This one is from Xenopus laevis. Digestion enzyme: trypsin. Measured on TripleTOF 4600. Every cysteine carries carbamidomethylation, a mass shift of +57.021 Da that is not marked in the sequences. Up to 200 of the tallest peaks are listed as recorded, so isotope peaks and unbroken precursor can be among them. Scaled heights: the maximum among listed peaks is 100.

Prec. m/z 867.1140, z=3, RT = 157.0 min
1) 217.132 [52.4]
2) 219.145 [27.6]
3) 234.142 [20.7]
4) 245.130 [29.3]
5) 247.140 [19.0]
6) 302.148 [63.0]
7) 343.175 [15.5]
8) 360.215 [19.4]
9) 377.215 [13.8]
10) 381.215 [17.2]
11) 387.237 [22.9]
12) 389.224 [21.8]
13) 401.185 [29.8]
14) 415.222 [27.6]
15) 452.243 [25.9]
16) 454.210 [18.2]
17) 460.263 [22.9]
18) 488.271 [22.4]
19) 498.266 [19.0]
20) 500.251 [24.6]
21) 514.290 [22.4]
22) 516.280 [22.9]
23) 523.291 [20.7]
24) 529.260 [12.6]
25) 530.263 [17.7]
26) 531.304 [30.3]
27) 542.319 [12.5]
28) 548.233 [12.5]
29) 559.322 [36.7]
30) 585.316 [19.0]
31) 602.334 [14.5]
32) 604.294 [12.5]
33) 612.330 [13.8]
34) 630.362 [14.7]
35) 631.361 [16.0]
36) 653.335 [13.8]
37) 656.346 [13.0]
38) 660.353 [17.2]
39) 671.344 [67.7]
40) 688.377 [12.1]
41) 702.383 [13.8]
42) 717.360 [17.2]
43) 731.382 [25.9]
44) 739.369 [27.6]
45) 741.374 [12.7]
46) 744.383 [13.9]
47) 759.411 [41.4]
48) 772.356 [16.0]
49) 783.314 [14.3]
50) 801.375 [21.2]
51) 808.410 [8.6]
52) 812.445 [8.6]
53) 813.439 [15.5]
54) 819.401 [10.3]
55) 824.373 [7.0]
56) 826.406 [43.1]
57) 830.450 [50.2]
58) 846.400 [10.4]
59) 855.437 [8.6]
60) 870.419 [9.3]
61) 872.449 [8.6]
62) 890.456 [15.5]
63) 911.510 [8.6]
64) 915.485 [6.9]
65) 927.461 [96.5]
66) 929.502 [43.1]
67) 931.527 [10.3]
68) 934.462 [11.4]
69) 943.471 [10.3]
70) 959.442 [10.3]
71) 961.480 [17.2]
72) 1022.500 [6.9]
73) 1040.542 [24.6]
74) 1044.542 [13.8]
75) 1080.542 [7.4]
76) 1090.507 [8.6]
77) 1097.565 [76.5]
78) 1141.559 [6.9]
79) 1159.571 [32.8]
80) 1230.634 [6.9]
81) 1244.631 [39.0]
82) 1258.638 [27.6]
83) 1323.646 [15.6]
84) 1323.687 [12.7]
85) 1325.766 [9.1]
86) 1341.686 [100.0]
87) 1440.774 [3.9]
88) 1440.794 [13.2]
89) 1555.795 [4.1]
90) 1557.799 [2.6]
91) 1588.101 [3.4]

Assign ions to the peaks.
y2 at 234.142, y3 at 381.215, y4 at 452.243, y5 at 523.291, y7 at 739.369, y8 at 826.406, y9 at 927.461, y10 at 1040.542, y11 at 1097.565, y12 at 1244.631, y13 at 1341.686, y13^2+ at 671.344, y14 at 1440.774, y15 at 1555.795, b2 at 247.140, b5 at 559.322, b6 at 630.362, b7 at 759.411, b8 at 830.450, b9 at 929.502, b10 at 1044.542, b11 at 1159.571, b12 at 1258.638, y10-H2O at 1022.500, y11-NH3 at 1080.542, y13-H2O at 1323.646, b8-H2O at 812.445, b9-H2O at 911.510, b11-H2O at 1141.559, a2 at 219.145, internal-PF at 245.130, internal-FLQ at 389.224

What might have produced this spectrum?
VFLQAAEAVDDVPFGITSSEAAFSK [0.99]

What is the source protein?
Protein disulfide-isomerase (P4hb, Q7ZTJ5), residues 182 to 206; the same sequence is also encoded elsewhere (other genes: 1).